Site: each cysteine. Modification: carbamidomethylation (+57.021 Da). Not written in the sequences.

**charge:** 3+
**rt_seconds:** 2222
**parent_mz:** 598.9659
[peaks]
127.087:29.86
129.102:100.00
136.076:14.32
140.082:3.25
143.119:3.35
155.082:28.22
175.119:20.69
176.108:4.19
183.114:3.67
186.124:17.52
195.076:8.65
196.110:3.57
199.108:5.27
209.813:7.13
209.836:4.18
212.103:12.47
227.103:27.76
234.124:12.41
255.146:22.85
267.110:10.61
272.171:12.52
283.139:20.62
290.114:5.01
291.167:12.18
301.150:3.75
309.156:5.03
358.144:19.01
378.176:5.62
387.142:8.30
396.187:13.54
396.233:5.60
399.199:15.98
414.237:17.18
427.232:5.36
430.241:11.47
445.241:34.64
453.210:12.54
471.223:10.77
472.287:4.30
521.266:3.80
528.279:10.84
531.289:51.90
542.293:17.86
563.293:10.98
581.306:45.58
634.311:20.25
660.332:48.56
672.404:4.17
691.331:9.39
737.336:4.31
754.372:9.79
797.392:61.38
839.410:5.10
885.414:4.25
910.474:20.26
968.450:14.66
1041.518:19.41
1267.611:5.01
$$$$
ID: DGKLNPEMIHETSAPR (near certain)
Modifications: none; Formula: C75H123N23O26S; Theoretical neutral mass: 1793.8730 Da; Explained intensity: 52%; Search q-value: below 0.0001; From protein: NAD/NADP octopine/nopaline dehydrogenase, alpha-helical domain-containing protein (BN1205_083830, V4ZJ48); Location: 385-400; Precursor neutral mass: 1793.876 Da; Residues whose order the peaks leave open: D1-K3, P6-E7, S13-A14
Assignments: 175.119 (y1), 186.124 (int GK), 199.108 (b4-NH3(2+)), 212.103 (int NP), 227.103 (int PE), 255.146 (y2-NH3), 267.110 (int HE), 272.171 (y2), 283.139 (b3-H2O), 301.150 (b3), 358.144 (int PEM), 399.199 (y7(2+)), 414.237 (b4), 430.241 (y4), 521.266 (y9(2+)), 528.279 (b5), 531.289 (y5), 634.311 (y11(2+)), 660.332 (y6), 691.331 (y12(2+)), 754.372 (b7), 797.392 (y7), 885.414 (b8), 910.474 (y8), 1041.518 (y9), 1267.611 (y11)

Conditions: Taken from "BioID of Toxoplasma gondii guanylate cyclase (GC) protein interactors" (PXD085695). Biological source: Toxoplasma gondii RH. Sample conditions: strain: RH; material: tachyzoites (purified from human foreskin fibroblasts); treatment: biotin 160 µM; time: 18 h; medium: D10 medium on human foreskin fibroblasts; extract: streptavidin pull-down of biotinylated proteins, on-bead trypsin digest. The proteins were cleaved with trypsin. Measured on Q Exactive.